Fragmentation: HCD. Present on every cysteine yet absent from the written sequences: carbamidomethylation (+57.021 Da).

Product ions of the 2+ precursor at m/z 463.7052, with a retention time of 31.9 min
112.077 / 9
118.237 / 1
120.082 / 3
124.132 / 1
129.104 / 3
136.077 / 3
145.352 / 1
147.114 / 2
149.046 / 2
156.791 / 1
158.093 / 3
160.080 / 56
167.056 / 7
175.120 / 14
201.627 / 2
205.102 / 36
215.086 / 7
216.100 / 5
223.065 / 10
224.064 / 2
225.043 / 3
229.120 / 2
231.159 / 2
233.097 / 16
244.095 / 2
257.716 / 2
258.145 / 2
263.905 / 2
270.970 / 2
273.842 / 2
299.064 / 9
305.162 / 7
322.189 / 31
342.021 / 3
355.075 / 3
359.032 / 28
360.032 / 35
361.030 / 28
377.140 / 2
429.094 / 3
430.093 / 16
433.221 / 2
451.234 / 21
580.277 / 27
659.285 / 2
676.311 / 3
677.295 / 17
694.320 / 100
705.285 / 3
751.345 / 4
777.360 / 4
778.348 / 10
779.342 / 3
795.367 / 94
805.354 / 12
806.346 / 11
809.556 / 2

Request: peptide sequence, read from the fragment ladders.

The precursor ion (m/z 463.7052, charge 2+) has a neutral mass of 925.396 Da.

y-ion ladder, read starting at the C-terminus, from H2O plus a proton (19.018):
y1 175.120: +156.102 = R
y2 322.189: +147.069 = F
y3 451.234: +129.045 = E
y4 580.277: +129.043 = E
y5 694.320: +114.043 = N
y6 795.367: +101.047 = T
MH+ - last y ion: 131.04 = M

The matching sequence is MTNEEFR, which has a calculated mass of 925.396 Da.

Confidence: very strong
Fragment ions: {"120.082": "Imm-F", "158.093": "y1-NH3", "175.120": "y1", "205.102": "a2", "215.086": "b2-H2O", "216.100": "internal-TN", "233.097": "b2", "244.095": "internal-NE", "305.162": "y2-NH3", "322.189": "y2", "433.221": "y3-H2O", "451.234": "y3", "580.277": "y4", "676.311": "y5-H2O", "677.295": "y5-NH3", "694.320": "y5", "777.360": "y6-H2O", "778.348": "y6-NH3", "795.367": "y6"}